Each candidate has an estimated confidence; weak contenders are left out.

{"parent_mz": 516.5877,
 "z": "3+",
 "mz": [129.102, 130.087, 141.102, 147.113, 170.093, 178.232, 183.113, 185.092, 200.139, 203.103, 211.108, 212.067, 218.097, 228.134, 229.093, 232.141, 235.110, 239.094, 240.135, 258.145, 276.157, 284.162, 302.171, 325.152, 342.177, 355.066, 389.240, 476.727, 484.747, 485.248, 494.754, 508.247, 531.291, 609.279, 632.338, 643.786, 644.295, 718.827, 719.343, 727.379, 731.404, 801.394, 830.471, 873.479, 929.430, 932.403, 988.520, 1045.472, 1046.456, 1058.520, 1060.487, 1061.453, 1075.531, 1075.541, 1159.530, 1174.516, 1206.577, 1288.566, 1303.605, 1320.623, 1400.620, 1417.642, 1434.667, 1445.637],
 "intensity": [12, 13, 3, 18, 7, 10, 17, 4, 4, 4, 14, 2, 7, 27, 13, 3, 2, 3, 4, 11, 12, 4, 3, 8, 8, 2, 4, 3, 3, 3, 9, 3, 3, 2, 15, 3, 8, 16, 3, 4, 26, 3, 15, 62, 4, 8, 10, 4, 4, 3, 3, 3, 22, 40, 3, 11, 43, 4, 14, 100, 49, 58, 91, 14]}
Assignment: LNNMSDARQELEK, probability 99%
Elemental formula: C62H106N20O24S
Precursor mass error: +0.2 ppm
Bonds covered: 9 of 12
Ions assigned:
y1: 147.113
y2: 276.157
y3: 389.240
y7: 873.479
y8++: 494.754
y9: 1075.541
y10: 1206.577
y11: 1320.623
y12: 1434.667
b2: 228.134
b3: 342.177
b10: 1159.530
y1-H2O: 129.102
y1-NH3: 130.087
y2-H2O: 258.145
y9-NH3: 1058.520
y11-NH3: 1303.605
y12-NH3: 1417.642
b2-NH3: 211.108
b3-NH3: 325.152
a2: 200.139
internal NN: 229.093
internal ARQE: 485.248

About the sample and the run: The study covers Spodoptera frugiperda and Trichoplusia ni. Sample details: strain: High Five; material: cells; extract: tryptic peptides, high pH reversed-phase prefractionated; method: MaxQuant Andromeda peak list, HCD FTMS. Proteolysis was carried out with trypsin. Fragment m/z values are singly charged equivalents where a charge could be assigned, and as recorded otherwise.